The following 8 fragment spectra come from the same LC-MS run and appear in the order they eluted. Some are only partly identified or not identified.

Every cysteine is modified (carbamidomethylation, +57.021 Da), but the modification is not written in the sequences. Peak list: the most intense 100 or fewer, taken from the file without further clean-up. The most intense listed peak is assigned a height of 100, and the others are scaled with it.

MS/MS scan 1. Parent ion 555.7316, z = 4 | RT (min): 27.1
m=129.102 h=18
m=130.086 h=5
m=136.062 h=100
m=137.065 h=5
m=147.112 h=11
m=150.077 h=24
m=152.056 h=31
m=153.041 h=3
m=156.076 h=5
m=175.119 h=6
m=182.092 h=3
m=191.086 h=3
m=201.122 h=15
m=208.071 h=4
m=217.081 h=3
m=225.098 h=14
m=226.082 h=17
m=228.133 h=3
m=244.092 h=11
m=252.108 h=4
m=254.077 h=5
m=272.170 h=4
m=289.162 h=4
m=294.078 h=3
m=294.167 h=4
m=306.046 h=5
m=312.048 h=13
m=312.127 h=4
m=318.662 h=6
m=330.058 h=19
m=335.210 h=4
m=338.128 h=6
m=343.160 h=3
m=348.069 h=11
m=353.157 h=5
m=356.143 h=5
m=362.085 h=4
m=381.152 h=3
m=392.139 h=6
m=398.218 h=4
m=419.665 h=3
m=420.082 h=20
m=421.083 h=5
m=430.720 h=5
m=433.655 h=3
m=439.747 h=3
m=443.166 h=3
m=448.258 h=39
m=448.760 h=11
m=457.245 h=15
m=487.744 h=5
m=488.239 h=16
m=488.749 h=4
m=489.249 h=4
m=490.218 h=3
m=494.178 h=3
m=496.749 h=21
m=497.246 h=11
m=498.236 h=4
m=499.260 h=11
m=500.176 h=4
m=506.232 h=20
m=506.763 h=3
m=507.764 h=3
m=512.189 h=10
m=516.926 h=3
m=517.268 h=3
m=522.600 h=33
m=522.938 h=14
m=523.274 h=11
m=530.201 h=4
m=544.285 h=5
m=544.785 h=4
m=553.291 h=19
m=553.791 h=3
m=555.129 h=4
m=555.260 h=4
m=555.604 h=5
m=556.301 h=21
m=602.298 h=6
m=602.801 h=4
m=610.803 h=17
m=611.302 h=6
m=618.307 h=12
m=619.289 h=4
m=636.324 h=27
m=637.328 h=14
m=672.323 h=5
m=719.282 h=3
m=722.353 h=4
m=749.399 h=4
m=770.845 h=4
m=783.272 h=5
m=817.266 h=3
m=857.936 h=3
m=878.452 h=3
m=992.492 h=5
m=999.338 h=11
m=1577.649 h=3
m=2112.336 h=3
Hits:
1) MSHSSSS(ph)DTDINEIHTNHK, 50%
2) MSHSSS(ph)SDTDINEIHTNHK, 35%
3) MSHSSSSDT(ph)DINEIHTNHK, 5%
4) MSHSS(ph)SSDTDINEIHTNHK, 5%
Same sequence; the site is what is uncertain.
Organism: Homo sapiens
Fragment annotation for the leading candidate: y1-H2O (129.102), y1-NH3 (130.086), y1 (147.112), a2 (191.086), int SHS (312.127), y5++ (318.662), b3-H2O (338.128), int DIN (343.160), int HTN (353.157), b3 (356.143), y3 (398.218), y7-H2O++ (430.720), b4 (443.166), y8-H2O++ (487.744), y8-NH3++ (488.239), int HTNH (490.218), y8++ (496.749), y8++ 13C (497.246), y4 (499.260), b5-H2O (512.189), b5 (530.201), y9-H2O++ (544.285), y9-H2O++ 13C (544.785), y9++ (553.291), y9++ 13C (553.791), y10-NH3++ (602.298), y10-NH3++ 13C (602.801), y10++ (610.803), y10++ 13C (611.302), y5-H2O (618.307), y5-NH3 (619.289), y5 (636.324), y5 13C (637.328), y6 (749.399), y7 (878.452), y8 (992.492)

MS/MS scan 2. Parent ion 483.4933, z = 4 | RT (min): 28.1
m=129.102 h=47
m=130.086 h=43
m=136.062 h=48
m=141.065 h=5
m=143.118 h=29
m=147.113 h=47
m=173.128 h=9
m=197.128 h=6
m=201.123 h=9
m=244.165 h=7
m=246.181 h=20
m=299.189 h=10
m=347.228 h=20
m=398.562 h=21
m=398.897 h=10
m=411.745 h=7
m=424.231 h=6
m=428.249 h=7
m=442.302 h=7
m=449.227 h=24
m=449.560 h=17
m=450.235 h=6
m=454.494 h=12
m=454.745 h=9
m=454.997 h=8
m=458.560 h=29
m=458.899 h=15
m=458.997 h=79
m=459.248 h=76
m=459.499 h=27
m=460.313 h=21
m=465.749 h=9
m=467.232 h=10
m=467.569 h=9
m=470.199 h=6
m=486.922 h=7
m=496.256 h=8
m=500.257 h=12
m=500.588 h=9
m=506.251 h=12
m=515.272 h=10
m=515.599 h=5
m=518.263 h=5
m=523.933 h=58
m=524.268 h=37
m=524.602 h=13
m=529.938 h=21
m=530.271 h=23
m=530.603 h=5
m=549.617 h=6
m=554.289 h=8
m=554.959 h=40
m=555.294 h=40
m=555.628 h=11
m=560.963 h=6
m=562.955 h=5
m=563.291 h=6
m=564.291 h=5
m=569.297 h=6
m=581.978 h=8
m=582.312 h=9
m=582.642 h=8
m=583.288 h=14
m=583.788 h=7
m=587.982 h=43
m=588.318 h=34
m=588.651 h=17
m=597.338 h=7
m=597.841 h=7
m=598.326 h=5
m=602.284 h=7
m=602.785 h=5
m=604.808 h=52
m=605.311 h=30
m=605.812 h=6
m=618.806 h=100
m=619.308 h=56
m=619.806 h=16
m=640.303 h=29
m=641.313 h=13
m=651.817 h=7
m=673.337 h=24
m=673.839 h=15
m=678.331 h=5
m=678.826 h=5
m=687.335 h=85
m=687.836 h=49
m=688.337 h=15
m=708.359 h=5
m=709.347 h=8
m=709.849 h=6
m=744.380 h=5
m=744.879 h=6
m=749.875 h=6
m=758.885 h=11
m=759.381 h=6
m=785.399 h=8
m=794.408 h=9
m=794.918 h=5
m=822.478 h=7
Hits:
1) AVS(ph)REDSQRPGAHLTVK, 99%
Theoretical neutral mass: 1929.9422 Da
Fragment annotation: y1-H2O (129.102), y1-NH3 (130.086), a2 (143.118), y1 (147.113), int TV-CO (173.128), int TV (201.123), y2 (246.181), y5++ (299.189), y3 (347.228), y11+++ (398.562), y11+++ 13C (398.897), y8++ (411.745), y4-H2O (442.302), parent-H3PO4++++ (458.997), parent-H3PO4++++ 13C (459.248), parent-H3PO4++++ 13C2 (459.499), y4 (460.313), b9-H3PO4++ (506.251), b11-H3PO4++ (583.288), b11-H3PO4++ 13C (583.788), y11++ (597.338), y11++ 13C (597.841), b12-H3PO4++ (618.806), b12-H3PO4++ 13C (619.308), b12-H3PO4++ 13C2 (619.806), b6-H3PO4 (640.303), b6-H3PO4 13C (641.313), b13-H3PO4++ (687.335), b13-H3PO4++ 13C (687.836), b13-H3PO4++ 13C2 (688.337), b15-H3PO4++ (794.408), y8 (822.478)

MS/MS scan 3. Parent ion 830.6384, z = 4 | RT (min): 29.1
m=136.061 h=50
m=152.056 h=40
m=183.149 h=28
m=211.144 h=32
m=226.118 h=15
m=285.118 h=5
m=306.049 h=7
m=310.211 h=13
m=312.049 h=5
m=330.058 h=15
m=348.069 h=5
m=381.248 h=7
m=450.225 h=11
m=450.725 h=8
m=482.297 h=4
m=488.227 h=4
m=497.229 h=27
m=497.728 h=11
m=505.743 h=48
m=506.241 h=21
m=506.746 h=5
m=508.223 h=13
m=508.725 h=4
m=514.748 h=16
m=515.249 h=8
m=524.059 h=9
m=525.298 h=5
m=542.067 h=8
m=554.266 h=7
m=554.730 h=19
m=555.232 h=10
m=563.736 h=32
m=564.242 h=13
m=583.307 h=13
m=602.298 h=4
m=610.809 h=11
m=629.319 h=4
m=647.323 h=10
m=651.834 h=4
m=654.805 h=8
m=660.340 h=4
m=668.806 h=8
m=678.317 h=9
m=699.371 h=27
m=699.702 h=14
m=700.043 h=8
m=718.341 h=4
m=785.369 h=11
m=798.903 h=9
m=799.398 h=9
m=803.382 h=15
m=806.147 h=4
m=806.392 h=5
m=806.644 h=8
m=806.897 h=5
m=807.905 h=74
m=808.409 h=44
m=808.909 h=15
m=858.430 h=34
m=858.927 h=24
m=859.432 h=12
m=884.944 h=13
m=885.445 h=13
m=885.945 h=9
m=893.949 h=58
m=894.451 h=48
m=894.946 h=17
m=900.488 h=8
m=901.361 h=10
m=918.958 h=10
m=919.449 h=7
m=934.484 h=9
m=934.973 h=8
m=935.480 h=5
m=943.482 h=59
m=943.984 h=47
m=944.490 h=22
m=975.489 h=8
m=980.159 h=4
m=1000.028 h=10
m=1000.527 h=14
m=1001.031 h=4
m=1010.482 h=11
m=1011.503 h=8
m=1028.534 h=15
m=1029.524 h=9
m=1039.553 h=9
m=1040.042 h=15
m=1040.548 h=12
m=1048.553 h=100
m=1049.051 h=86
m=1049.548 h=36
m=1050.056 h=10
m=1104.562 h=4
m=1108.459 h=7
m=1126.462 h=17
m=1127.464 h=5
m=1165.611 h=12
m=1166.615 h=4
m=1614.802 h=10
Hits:
1) GSAS(ph)PHKSS(ph)PQPLVATPSQHHQQQQQQIK, 65%
2) GSAS(ph)PHKS(ph)SPQPLVATPSQHHQQQQQQIK, 20%
3) GS(ph)ASPHKSS(ph)PQPLVATPSQHHQQQQQQIK, 10%
Same sequence; the site is what is uncertain.
Organism: Homo sapiens
Fragment annotation for the leading candidate: int PL-CO (183.149), int PL (211.144), int PQ (226.118), b4-H3PO4 (285.118), int PLV (310.211), int PLVA (381.248), int PLVAT (482.297), b11-H3PO4++ (563.736), b11-H3PO4++ 13C (564.242), y9++ (583.307), y16+++ (629.319), b7-H3PO4 (647.323), y10++ (651.834), b13-H3PO4++ (668.806), y18+++ (699.371), y18+++ 13C (699.702), y18+++ 13C2 (700.043), b14-H3PO4++ (718.341), y13-H2O++ (798.903), y13-H2O++ 13C (799.398), parent-H3PO4++++ (806.147), parent-H3PO4++++ 13C (806.392), parent-H3PO4++++ 13C2 (806.644), parent-H3PO4++++ 13C3 (806.897), y13++ (807.905), y13++ 13C (808.409), y13++ 13C2 (808.909), y14++ (858.430), y14++ 13C (858.927), y14++ 13C2 (859.432), y15-H2O++ (884.944), y15-H2O++ 13C (885.445), y15-H2O++ 13C2 (885.945), y15++ (893.949), y15++ 13C (894.451), y15++ 13C2 (894.946), y7 (900.488), b9-H3PO4 (901.361), y16-H2O++ (934.484), y16-NH3++ (934.973), y16-NH3++ 13C (935.480), y16++ (943.482), y16++ 13C (943.984), y16++ 13C2 (944.490), y17++ (1000.028), y17++ 13C (1000.527), y17++ 13C2 (1001.031), y8 (1028.534), y18-H2O++ (1039.553), y18-NH3++ (1040.042), y18-NH3++ 13C (1040.548), y18++ (1048.553), y18++ 13C (1049.051), y18++ 13C2 (1049.548), y18++ 13C3 (1050.056), b11-H3PO4 (1126.462), b11-H3PO4 13C (1127.464), y9 (1165.611), y9 13C (1166.615), y13 (1614.802)

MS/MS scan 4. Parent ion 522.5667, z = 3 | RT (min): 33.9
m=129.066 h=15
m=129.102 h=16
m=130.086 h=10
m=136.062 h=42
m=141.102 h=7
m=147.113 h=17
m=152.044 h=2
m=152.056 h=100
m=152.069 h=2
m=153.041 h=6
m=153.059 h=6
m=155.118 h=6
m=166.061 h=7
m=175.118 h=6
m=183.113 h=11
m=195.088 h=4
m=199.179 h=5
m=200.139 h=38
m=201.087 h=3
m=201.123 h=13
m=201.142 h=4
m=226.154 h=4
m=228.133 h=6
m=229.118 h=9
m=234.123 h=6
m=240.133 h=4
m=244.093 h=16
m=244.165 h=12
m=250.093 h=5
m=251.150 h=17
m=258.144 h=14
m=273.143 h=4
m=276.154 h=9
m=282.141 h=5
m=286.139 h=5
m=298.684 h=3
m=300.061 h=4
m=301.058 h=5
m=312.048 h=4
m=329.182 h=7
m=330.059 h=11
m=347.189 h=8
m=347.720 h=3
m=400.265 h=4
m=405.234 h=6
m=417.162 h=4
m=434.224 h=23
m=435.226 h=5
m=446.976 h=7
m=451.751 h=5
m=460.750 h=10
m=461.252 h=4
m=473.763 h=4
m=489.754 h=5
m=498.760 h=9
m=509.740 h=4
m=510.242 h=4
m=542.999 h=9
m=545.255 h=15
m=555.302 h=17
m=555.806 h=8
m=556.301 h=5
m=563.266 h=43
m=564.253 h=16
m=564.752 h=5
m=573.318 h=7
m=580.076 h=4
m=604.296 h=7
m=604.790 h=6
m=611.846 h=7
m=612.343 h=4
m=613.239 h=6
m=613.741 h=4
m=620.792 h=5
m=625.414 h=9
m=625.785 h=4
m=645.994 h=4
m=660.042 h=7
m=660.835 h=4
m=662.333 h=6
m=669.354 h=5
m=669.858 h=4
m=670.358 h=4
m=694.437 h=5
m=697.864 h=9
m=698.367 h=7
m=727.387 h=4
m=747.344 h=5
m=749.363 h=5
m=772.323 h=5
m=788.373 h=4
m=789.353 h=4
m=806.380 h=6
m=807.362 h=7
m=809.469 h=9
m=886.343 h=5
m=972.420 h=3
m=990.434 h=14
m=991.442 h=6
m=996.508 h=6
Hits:
1) NIIHGS(ph)DSVESAEK, 98%
Theoretical neutral mass: 1564.6770 Da; Organism: Homo sapiens
Fragment annotation: y1-H2O (129.102), y1-NH3 (130.086), y1 (147.113), a2 (200.139), a2 13C (201.142), b2 (228.133), y2-H2O (258.144), y2 (276.154), y3-H2O (329.182), y3 (347.189), int ESAE (417.162), y4 (434.224), y4 13C (435.226), y5-H2O (545.255), y5 (563.266), y11-H3PO4++ (564.253), y11-H3PO4++ 13C (564.752), y11++ (613.239), y11++ 13C (613.741), y12-H3PO4++ (620.792), y6 (662.333), y7 (749.363), b8-H3PO4 (806.380), b8-H2O (886.343), y10-H3PO4 (990.434), y10-H3PO4 13C (991.442)

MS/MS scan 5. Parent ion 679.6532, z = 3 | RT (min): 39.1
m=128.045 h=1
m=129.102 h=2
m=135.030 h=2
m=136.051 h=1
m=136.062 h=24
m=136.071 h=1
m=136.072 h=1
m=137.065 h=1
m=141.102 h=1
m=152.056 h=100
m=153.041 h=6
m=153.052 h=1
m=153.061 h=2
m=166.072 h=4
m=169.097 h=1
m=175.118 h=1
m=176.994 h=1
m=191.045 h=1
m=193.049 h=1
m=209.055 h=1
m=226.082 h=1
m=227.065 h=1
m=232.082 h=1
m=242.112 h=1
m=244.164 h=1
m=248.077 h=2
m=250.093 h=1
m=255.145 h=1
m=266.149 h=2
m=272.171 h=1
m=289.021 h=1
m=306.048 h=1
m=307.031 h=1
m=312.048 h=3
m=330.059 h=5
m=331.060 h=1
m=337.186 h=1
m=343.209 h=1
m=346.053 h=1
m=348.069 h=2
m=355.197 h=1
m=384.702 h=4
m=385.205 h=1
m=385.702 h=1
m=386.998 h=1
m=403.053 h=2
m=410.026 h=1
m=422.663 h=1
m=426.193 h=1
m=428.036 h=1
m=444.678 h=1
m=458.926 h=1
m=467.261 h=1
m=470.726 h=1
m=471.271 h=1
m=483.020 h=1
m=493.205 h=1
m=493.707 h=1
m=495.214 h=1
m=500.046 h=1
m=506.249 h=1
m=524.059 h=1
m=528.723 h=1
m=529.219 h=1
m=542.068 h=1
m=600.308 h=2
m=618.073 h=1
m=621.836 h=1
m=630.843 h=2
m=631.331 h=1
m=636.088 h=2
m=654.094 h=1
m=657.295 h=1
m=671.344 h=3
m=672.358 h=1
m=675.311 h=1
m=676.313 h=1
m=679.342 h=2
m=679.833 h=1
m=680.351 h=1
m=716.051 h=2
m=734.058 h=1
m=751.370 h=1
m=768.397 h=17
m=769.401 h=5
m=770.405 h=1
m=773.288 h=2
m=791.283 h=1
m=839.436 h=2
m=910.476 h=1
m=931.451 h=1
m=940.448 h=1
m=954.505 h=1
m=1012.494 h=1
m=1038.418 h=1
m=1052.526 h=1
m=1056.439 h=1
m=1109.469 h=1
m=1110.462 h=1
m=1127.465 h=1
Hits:
1) GPSPSS(ph)PTPPAAAAPAEQAPR, 40%
2) GPS(ph)PSSPTPPAAAAPAEQAPR, 25%
3) GPSPSSPT(ph)PPAAAAPAEQAPR, 15%
4) GPSPS(ph)SPTPPAAAAPAEQAPR, 10%
Same sequence; the site is what is uncertain.
Organism: Homo sapiens
Fragment annotation for the leading candidate: y1 (175.118), b3 (242.112), y2-NH3 (255.145), y2 (272.171), y3 (343.209), y7++ (384.702), y7++ 13C (385.205), b5 (426.193), y4 (471.271), b6-H3PO4 (495.214), y5 (600.308), y6 (671.344), y7-NH3 (751.370), y7 (768.397), y7 13C (769.401), y7 13C2 (770.405), b8-H2O (773.288), y8 (839.436), y9 (910.476), b11-H2O (1038.418), b11 (1056.439), b12-H2O (1109.469), b12 (1127.465)

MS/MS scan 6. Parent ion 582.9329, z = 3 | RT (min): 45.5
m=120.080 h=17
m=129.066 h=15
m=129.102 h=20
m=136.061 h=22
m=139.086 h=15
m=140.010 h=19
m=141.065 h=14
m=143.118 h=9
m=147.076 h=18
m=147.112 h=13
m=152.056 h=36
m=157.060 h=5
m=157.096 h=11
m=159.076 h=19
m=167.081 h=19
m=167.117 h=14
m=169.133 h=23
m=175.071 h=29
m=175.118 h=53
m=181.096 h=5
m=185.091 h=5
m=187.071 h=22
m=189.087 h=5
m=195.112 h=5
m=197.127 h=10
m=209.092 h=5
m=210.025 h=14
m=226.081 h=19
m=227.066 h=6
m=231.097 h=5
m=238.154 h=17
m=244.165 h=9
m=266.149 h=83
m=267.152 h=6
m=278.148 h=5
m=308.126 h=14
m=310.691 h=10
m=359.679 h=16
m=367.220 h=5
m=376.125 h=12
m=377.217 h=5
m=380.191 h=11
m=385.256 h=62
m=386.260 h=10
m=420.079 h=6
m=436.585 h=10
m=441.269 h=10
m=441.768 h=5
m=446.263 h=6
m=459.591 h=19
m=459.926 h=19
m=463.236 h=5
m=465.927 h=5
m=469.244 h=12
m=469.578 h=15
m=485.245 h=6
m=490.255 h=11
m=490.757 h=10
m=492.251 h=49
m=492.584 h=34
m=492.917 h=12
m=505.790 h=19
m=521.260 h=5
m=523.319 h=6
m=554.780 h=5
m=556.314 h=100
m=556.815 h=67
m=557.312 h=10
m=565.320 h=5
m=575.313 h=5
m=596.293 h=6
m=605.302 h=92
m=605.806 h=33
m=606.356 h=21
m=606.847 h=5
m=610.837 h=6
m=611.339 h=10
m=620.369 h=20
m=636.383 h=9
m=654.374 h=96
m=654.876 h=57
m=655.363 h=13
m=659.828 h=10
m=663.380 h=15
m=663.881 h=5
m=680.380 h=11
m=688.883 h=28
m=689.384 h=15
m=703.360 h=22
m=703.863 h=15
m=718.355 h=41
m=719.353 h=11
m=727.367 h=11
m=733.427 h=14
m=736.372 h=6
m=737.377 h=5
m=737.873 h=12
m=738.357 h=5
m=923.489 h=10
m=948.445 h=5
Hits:
1) SSS(ph)PVTELASRS(ph)PIR, 90%
2) SSS(ph)PVTELAS(ph)RSPIR, 5%
Same sequence; the site is what is uncertain.
Theoretical neutral mass: 1745.7750 Da; Organism: Homo sapiens
Fragment annotation for the leading candidate: a2 (147.076), b2-H2O (157.060), b2 (175.071), y1 (175.118), y3 (385.256), y3 13C (386.260), y8-H3PO4++ (441.269), y8-H3PO4++ 13C (441.768), y12+++ (469.244), y12+++ 13C (469.578), y8++ (490.255), y8++ 13C (490.757), y9-H3PO4++ (505.790), y9++ (554.780), y10-H3PO4++ (556.314), y10-H3PO4++ 13C (556.815), y10-H3PO4++ 13C2 (557.312), y10-H2O++ (596.293), y10++ (605.302), y10++ 13C (605.806), int PVTELA (611.339), y12-H3PO4++ (654.374), y12-H3PO4++ 13C (654.876), y12++ (703.360), y12++ 13C (703.863), y13-H3PO4++ (737.873)

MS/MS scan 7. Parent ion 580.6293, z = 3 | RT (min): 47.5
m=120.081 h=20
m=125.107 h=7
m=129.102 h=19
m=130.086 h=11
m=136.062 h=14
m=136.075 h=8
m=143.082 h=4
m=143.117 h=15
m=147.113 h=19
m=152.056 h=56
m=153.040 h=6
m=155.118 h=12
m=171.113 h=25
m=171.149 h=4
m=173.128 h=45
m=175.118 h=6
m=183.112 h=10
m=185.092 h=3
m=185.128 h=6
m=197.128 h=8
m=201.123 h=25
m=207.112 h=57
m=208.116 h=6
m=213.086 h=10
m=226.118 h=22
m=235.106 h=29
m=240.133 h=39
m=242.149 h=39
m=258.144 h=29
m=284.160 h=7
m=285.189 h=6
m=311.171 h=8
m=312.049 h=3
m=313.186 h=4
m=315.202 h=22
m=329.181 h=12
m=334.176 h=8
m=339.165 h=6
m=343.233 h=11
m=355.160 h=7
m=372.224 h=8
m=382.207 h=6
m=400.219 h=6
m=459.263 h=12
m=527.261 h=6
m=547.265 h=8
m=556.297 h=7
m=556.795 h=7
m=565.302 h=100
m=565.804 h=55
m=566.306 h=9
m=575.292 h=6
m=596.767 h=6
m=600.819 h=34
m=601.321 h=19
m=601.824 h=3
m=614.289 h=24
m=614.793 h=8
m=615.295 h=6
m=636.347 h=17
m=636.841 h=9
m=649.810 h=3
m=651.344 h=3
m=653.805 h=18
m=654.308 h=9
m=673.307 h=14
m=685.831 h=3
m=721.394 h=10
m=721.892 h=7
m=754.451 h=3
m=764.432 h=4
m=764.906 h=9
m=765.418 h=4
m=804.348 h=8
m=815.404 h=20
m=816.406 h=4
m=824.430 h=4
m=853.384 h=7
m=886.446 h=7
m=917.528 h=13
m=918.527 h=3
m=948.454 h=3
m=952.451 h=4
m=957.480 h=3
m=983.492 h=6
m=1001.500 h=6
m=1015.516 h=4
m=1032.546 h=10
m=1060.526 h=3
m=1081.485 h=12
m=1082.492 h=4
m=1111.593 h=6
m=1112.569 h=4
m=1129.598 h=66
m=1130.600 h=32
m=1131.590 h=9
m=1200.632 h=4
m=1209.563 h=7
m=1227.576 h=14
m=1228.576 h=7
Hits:
1) LSGLAAPDYTRLS(ph)PAK, 90%
2) LSGLAAPDYT(ph)RLSPAK, 10%
Same sequence; the site is what is uncertain.
Theoretical neutral mass: 1738.8655 Da; Organism: Homo sapiens
Fragment annotation for the leading candidate: y1-H2O (129.102), y1-NH3 (130.086), immonium Y (136.075), int AA (143.082), int GL-CO (143.117), y1 (147.113), int GL (171.113), a2 (173.128), b2-H2O (183.112), int PD-CO (185.092), int LA (185.128), b2 (201.123), int PD (213.086), b3-H2O (240.133), int GLA (242.149), b3 (258.144), int GLAA (313.186), y3 (315.202), int SGLA (329.181), int AAPD (355.160), y8-H3PO4++ (459.263), y10-H3PO4++ (565.302), y10-H3PO4++ 13C (565.804), y10-H3PO4++ 13C2 (566.306), y11-H3PO4++ (600.819), y11-H3PO4++ 13C (601.321), y11-H3PO4++ 13C2 (601.824), y10++ (614.289), y10++ 13C (614.793), y10++ 13C2 (615.295), y11++ (649.810), y14-H3PO4++ (721.394), y14-H3PO4++ 13C (721.892), y7-H3PO4 (754.451), y15-H3PO4++ (764.906), y9-H3PO4 (1032.546), y10-H3PO4 (1129.598), y10-H3PO4 13C (1130.600), y11-H3PO4 (1200.632), y10-H2O (1209.563), y10 (1227.576), y10 13C (1228.576)

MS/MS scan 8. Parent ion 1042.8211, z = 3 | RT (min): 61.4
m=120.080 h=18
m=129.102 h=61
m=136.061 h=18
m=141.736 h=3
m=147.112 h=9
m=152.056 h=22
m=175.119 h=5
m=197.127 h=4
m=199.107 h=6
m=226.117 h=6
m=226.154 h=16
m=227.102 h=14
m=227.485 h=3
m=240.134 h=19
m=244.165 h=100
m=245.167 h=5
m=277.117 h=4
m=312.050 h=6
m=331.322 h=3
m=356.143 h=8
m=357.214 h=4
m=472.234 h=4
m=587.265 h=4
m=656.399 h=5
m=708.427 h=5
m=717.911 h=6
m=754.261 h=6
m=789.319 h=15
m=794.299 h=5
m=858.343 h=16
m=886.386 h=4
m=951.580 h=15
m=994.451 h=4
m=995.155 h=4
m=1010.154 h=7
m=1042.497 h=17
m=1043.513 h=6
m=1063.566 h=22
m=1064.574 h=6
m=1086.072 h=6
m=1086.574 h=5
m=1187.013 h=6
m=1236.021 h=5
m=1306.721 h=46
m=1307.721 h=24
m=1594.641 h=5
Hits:
1) KLDDDSDS(ph)PSFFEEKPEEPVVLALDPK, 85%
2) another sequence or form, 15%
Theoretical neutral mass: 3125.4370 Da; Organism: Homo sapiens
Fragment annotation: immonium F (120.080), y1-H2O (129.102), y1 (147.112), int PV (197.127), int PE-CO (199.107), y2-H2O (226.154), int PE (227.102), y2 (244.165), y2 13C (245.167), int FE (277.117), int PEE (356.143), b3 (357.214), b4 (472.234), b5 (587.265), y6 (656.399), y13++ (717.911), b7 (789.319), b8-H3PO4 (858.343), y9 (951.580), parent-H3PO4+++ (1010.154), y19++ (1086.072), y19++ 13C (1086.574), b21++ (1236.021), y12 (1306.721), y12 13C (1307.721), b14-H3PO4 (1594.641)

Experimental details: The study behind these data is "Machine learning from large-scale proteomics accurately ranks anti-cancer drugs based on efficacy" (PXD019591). This sample is of Homo sapiens origin. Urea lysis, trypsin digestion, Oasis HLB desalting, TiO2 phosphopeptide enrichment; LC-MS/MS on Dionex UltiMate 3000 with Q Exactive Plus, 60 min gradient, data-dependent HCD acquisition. Experimental condition: material: cancer cell line. Peptides were produced with trypsin as the protease. Spectra were acquired by HCD fragmentation; the instrument was Q Exactive Plus.